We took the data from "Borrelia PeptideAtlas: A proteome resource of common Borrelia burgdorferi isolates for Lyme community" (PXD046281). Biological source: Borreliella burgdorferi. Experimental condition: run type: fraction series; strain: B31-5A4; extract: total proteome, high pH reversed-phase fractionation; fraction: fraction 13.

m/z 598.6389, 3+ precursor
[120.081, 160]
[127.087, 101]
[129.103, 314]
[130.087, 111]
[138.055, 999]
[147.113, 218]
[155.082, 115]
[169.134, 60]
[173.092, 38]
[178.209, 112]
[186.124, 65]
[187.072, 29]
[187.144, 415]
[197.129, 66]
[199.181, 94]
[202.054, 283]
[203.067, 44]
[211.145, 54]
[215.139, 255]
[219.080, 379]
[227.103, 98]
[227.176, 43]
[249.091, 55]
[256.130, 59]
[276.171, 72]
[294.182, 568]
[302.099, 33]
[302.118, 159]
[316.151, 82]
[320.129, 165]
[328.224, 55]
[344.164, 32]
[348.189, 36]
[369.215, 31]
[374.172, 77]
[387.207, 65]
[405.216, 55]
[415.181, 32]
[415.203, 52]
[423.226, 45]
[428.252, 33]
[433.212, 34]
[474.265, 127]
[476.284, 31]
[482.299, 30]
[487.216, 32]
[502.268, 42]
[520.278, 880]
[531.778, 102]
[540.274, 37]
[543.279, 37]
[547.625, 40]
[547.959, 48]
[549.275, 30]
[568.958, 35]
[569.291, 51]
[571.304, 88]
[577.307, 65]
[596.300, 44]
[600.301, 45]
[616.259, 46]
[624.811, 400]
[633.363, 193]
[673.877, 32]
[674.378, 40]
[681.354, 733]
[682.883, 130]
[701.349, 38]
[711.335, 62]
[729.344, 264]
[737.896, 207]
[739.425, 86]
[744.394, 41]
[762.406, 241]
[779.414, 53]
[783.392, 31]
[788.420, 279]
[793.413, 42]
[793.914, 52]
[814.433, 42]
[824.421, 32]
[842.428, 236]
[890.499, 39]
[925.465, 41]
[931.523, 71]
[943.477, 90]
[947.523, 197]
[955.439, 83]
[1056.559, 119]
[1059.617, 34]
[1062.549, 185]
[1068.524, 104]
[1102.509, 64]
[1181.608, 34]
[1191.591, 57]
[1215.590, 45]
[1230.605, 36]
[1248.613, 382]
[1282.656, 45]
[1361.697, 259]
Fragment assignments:
- y1, 147.113
- y2, 294.182
- y3, 423.226
- y4, 520.278
- y5, 633.363
- y6, 762.406
- y7, 890.499
- y8, 947.523
- y8^2, 474.265
- y9, 1062.549
- y9^2, 531.778
- y10, 1191.591
- y10^2, 596.300
- y11, 1248.613
- y11^2, 624.811
- y12, 1361.697
- y12^2, 681.354
- y13^2, 737.896
- y14^2, 788.420
- b2, 219.080
- b3, 320.129
- b4, 433.212
- y1-H2O, 129.103
- y1-NH3, 130.087
- y2-H2O, 276.171
- y3-H2O, 405.216
- y4-H2O, 502.268
- y6-H2O, 744.394
- y11-H2O, 1230.605
- y14-H2O^2, 779.414
- b2-CH4SO, 155.082
- b3-CH4SO, 256.130
- b3-H2O, 302.118
- b4-CH4SO, 369.215
- b4-H2O, 415.203
- b5-CH4SO, 482.299
- b8-CH4SO, 783.392
- parent-CH4SO^3, 577.307
- internal-GK, 186.124
- internal-GE, 187.072
- internal-TI-CO, 187.144
- internal-TI-H2O, 197.129
- internal-IL-CO, 199.181
- internal-IP, 211.145
- internal-TI, 215.139
- internal-PE, 227.103
- internal-IL, 227.176
- internal-M(ox)T, 249.091
- internal-GED, 302.099
- internal-TIL, 328.224
- internal-PEF, 374.172
- internal-LGED, 415.181
- internal-GKEI, 428.252
- F immonium, 120.081
Top candidate: AM(ox)TILGEDGKEIPEFK 99%
Mods: oxidation on M2
Chemical formula: C79H128N18O27S
Measured neutral mass: 1792.895 Da
Residues whose order the peaks leave open: A1-M2